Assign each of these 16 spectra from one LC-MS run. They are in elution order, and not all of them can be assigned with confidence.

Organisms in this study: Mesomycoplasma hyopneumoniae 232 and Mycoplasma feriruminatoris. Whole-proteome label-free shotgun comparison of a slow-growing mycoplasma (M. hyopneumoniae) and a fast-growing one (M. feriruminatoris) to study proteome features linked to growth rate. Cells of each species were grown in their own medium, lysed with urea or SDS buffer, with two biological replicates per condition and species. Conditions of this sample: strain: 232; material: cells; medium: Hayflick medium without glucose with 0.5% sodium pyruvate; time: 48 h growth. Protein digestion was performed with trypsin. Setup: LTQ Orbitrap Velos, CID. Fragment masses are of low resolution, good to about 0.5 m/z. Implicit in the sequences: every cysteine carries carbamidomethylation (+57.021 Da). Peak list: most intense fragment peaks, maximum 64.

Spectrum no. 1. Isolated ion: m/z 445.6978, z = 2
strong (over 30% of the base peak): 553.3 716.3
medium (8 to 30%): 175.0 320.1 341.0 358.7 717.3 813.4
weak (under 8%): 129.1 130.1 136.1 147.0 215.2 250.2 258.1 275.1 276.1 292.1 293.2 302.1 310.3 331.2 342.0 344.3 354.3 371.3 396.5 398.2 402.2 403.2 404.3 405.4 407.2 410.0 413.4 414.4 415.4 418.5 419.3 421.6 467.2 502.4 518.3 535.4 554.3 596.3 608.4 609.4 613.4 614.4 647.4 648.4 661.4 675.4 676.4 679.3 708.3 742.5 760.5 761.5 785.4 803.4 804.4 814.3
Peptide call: SSYENYK [0.95]
Theoretical neutral mass: 889.3818 Da; Precursor mass error: -0.8 ppm; Cleavages seen: 4 of 6; Protein: P110 membrane protein (p110, Q600G1)
Peak annotations:
y1-H2O	129.1
imm(Y)	136.1
b2	175.0
y2-NH3	293.2
b3-H2O	320.1
y5 2+	358.7
y3-NH3	407.2
b4	467.2
y4-H2O	535.4
y4	553.3
y4 M+1	554.3
y5	716.3
y5 M+1	717.3
y6-H2O	785.4
y6	803.4
y6 M+1	804.4

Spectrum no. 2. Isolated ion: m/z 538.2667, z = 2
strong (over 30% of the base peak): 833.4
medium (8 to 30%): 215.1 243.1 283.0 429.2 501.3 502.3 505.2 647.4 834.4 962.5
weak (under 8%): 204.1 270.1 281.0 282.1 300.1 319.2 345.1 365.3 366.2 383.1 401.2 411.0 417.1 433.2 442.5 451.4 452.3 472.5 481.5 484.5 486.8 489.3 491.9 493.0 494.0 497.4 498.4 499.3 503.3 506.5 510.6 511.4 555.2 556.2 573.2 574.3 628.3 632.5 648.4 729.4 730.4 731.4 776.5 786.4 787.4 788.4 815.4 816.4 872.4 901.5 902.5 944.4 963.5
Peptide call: not identified

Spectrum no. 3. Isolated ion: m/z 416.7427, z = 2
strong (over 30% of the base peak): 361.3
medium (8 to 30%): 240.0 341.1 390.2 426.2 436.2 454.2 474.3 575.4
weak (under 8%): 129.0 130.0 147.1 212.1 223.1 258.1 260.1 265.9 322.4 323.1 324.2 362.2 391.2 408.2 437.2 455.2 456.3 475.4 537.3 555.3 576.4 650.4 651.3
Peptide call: EQTITIK [0.95]
Theoretical neutral mass: 831.4702 Da; Precursor mass error: +0.8 ppm; Cleavages seen: 5 of 6; Protein: Chaperone protein DnaK (dnaK, Q49539)
Peak annotations:
y1	147.1
b2-H2O	240.0
b2	258.1
y2	260.1
b3-H2O	341.1
y3	361.3
y3 M+1	362.2
b4-H2O	454.2
y4	474.3
y4 M+1	475.4
b5-H2O	555.3
y5	575.4
y5 M+1	576.4

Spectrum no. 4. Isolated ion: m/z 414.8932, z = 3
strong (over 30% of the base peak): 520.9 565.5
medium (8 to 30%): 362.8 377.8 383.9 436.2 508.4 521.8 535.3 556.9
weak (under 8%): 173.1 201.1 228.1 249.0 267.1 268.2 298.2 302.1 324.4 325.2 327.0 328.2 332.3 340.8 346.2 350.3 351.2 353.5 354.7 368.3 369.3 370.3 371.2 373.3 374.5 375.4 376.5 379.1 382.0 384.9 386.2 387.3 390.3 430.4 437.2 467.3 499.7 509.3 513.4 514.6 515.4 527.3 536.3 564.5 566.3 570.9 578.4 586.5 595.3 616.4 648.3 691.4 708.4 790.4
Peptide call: INRPNLVCEK [0.95]
Theoretical neutral mass: 1241.6550 Da; Precursor mass error: +2.2 ppm; Cleavages seen: 5 of 9; Protein: Uncharacterized protein (mhp496, Q600F9)
Peak annotations:
b2	228.1
y3	436.2
y3 M+1	437.2
y8 2+	508.4
y4	535.3
y4 M+1	536.3
y9 2+	565.5
b5	595.3
y5	648.3
b6	708.4

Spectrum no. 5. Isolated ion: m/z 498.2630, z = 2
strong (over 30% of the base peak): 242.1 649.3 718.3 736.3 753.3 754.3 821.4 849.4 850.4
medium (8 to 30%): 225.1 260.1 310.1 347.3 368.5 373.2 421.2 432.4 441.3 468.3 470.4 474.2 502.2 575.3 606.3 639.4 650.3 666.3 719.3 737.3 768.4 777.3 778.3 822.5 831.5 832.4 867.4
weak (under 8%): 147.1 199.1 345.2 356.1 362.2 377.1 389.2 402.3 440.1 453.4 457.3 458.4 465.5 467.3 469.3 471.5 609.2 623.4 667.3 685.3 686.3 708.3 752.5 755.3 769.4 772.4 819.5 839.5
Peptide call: RSEEFSLK [0.95]
Theoretical neutral mass: 994.5084 Da; Precursor mass error: +3.1 ppm; Cleavages seen: 7 of 7; Protein: tRNA(Met) cytidine acetate ligase (tmcAL, Q601T9)
Peak annotations:
y1	147.1
y2-H2O	242.1
y2	260.1
a3	345.2
y3	347.3
b3-NH3	356.1
b3	373.2
a4	474.2
b4	502.2
y5-NH3	606.3
y5	623.4
b5	649.3
b5 M+1	650.3
a6	708.3
b6-H2O	718.3
b6-H2O M+1	719.3
b6	736.3
b6 M+1	737.3
y6	752.5
b7-H2O	831.5
y7	839.5
b7	849.4
b7 M+1	850.4

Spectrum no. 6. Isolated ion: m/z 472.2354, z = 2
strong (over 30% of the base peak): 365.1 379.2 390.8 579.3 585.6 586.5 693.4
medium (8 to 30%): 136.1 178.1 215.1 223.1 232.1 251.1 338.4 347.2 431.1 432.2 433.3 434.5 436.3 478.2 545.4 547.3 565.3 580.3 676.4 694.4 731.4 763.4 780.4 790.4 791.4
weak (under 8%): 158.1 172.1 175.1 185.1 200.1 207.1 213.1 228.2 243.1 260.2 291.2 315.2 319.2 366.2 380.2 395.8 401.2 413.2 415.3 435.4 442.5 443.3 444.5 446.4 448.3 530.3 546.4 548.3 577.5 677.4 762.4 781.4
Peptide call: YSNLSFGR [0.95]
Theoretical neutral mass: 942.4559 Da; Precursor mass error: +0.3 ppm; Cleavages seen: 7 of 7; Protein: DUF1410 domain-containing protein (mhp447, Q600K8)
Peak annotations:
y1-NH3	158.1
y1	175.1
y2-NH3	215.1
a2	223.1
y2	232.1
b2	251.1
y6-H2O 2+	338.4
b3-H2O	347.2
b3	365.1
b3 M+1	366.2
y3	379.2
y3 M+1	380.2
y7 2+	390.8
y4-H2O	448.3
b4	478.2
b5-H2O	547.3
b5	565.3
y5	579.3
y5 M+1	580.3
y6-NH3	676.4
y6-NH3 M+1	677.4
y6	693.4
y6 M+1	694.4
y7-H2O	762.4
y7-NH3	763.4
y7	780.4
y7 M+1	781.4

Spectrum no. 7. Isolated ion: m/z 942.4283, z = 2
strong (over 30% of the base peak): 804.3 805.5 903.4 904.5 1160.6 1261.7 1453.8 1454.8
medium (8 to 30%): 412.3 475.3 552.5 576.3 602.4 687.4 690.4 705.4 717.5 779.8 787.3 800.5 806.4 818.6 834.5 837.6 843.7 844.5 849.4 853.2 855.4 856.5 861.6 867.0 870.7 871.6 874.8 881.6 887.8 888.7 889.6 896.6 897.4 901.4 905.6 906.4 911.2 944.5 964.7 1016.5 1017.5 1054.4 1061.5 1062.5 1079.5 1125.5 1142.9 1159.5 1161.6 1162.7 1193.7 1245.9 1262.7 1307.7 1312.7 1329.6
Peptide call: no peptide assigned

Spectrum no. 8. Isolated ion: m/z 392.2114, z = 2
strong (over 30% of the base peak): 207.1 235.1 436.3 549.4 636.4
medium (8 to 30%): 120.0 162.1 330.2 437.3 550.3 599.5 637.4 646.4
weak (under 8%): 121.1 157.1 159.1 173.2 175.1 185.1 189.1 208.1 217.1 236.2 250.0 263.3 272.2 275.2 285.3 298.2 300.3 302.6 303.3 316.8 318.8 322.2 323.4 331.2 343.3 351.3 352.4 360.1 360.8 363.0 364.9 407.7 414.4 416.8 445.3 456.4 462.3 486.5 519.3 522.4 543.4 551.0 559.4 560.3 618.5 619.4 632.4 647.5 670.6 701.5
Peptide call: not identified

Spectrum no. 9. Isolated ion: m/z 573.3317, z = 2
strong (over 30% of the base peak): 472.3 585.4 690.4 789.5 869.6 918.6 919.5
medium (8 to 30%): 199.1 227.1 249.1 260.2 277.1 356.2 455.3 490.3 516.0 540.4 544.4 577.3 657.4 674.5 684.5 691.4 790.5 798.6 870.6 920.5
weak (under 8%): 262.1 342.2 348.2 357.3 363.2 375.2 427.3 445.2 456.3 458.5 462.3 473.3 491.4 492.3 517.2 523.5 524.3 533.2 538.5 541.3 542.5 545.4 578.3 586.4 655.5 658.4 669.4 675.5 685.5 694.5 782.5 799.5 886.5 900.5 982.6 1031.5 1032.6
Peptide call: YLANVLPDLK [0.99]
Theoretical neutral mass: 1144.6492 Da; Precursor mass error: -0.3 ppm; Cleavages seen: 7 of 9; Protein: Uncharacterized protein (mhp496, Q600F9)
Peak annotations:
a2	249.1
y2	260.2
b2	277.1
b3	348.2
y3	375.2
b4-NH3	445.2
y4-NH3	455.3
y4-NH3 M+1	456.3
b4	462.3
y4	472.3
y4 M+1	473.3
b5-NH3	544.4
b5-NH3 M+1	545.4
y5	585.4
y5 M+1	586.4
b6-NH3	657.4
b6-NH3 M+1	658.4
b6	674.5
b6 M+1	675.5
y6	684.5
y6 M+1	685.5
y7	798.6
y7 M+1	799.5
y8	869.6
y8 M+1	870.6
b8	886.5

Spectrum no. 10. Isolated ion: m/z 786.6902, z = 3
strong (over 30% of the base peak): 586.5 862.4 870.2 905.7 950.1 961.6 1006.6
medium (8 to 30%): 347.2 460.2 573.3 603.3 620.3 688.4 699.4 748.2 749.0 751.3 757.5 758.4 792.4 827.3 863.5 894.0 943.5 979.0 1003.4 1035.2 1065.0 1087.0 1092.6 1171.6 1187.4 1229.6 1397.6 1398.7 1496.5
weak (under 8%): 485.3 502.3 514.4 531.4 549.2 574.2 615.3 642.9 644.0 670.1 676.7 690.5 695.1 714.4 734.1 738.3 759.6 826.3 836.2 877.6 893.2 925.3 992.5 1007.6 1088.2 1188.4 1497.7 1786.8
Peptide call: not identified

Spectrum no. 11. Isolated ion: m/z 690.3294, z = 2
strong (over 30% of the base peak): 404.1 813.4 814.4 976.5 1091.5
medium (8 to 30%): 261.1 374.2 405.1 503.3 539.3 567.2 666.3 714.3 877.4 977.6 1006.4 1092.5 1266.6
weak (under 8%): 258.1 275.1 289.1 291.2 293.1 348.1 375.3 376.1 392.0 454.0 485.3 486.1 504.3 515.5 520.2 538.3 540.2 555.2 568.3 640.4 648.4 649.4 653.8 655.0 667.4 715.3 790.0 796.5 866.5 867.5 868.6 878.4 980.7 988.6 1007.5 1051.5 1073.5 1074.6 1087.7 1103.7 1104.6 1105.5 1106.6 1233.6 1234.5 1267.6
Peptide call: no reliable match

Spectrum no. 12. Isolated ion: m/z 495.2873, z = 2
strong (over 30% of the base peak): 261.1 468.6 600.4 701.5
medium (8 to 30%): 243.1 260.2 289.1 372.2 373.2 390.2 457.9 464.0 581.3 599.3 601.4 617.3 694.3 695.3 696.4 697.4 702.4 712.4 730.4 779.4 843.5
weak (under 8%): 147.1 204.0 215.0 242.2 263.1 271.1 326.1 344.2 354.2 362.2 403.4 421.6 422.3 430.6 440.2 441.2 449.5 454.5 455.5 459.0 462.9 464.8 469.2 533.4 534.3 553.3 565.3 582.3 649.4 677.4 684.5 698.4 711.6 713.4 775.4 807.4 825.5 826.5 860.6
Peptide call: none found

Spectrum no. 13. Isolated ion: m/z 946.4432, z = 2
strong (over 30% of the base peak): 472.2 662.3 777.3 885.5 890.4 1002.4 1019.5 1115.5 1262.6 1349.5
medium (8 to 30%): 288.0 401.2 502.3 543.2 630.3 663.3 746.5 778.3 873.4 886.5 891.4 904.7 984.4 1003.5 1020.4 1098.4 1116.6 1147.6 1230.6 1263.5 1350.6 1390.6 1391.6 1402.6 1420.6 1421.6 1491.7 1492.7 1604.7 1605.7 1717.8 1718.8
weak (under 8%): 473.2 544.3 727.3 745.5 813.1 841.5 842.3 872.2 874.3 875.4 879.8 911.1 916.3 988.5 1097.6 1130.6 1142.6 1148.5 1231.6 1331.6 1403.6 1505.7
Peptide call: no peptide assigned

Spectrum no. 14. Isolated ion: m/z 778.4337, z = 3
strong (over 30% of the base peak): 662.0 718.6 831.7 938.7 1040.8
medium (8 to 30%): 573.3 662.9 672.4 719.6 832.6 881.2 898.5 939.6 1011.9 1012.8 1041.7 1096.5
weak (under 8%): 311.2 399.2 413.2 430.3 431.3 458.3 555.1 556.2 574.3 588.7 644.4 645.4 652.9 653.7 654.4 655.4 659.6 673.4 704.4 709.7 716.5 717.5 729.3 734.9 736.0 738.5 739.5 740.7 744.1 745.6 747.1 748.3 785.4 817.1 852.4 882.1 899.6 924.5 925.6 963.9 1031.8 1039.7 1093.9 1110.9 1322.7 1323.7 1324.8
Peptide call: unassigned

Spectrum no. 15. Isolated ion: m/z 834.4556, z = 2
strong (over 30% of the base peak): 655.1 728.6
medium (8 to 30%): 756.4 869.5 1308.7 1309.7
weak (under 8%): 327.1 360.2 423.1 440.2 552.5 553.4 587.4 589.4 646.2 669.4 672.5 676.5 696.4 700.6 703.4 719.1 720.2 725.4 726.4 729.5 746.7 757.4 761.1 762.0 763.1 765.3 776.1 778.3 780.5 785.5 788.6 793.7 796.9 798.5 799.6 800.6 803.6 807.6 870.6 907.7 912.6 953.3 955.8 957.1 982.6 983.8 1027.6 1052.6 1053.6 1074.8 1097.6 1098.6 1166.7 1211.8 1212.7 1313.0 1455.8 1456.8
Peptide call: IVFPNDILGFEYIK [0.99]
Theoretical neutral mass: 1666.8970 Da; Precursor mass error: -0.2 ppm; Cleavages seen: 8 of 13; Protein: tRNA(Met) cytidine acetate ligase (tmcAL, Q601T9)
Peak annotations:
b3	360.2
y4	552.5
y11 2+	655.1
b6-NH3	669.4
y12 2+	728.6
y6	756.4
y6 M+1	757.4
y7	869.5
y7 M+1	870.6
b8	912.6
y8	982.6
y9	1097.6
y9 M+1	1098.6
y10	1211.8
y10 M+1	1212.7
y11	1308.7
y11 M+1	1309.7
y12	1455.8
y12 M+1	1456.8

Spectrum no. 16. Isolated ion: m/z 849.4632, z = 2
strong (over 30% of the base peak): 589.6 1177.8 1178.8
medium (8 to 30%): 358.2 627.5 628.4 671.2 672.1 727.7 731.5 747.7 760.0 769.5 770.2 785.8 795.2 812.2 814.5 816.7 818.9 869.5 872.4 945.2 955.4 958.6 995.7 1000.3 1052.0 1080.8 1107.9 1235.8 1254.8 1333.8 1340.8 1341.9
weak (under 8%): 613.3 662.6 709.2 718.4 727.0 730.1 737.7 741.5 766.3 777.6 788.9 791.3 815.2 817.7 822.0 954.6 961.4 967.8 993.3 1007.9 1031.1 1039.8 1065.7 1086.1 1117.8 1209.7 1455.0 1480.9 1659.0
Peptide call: DEIYPLIINYVFAK [0.95]
Theoretical neutral mass: 1696.9076 Da; Precursor mass error: +2.5 ppm; Cleavages seen: 9 of 13; Protein: ABC3 transporter permease C-terminal domain-containing protein (mhp452, Q600K3)
Peak annotations:
b3	358.2
y10 2+	589.6
y5	627.5
y11 2+	671.2
y12 2+	727.7
b6	731.5
y6	741.5
y8	967.8
y9	1080.8
y10	1177.8
y10 M+1	1178.8
b11	1333.8
y11	1340.8
b12	1480.9